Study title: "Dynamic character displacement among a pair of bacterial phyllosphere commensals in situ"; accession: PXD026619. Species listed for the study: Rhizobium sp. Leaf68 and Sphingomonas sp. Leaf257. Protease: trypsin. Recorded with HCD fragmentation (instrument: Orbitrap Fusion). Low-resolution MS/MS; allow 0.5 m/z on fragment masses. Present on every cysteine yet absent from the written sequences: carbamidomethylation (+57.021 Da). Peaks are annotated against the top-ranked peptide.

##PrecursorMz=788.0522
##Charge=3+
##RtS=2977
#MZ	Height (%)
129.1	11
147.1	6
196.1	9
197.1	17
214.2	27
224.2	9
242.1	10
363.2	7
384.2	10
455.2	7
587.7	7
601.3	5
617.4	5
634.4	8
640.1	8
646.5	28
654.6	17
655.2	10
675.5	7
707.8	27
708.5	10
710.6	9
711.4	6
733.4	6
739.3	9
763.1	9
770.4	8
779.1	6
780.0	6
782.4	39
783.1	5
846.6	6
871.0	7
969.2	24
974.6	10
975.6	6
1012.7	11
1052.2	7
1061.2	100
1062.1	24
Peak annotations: 214.2 a2; 224.2 b2-18; 242.1 b2; 646.5 y17(3+); 707.8 y19(3+); 739.3 y6; 763.1 y13(2+); 782.4 prec-18(3+); 871.0 y15(2+); 969.2 y17(2+); 1012.7 y18(2+); 1052.2 y19-18(2+); 1061.2 y19(2+)
Peptide call: QLPSPVTDRDGWAAEGKESYR
Certainty: 90%
Calculated mass: 2361.1349 Da
Intensity explained: 56%
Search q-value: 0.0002
Precursor neutral mass: 2361.135 Da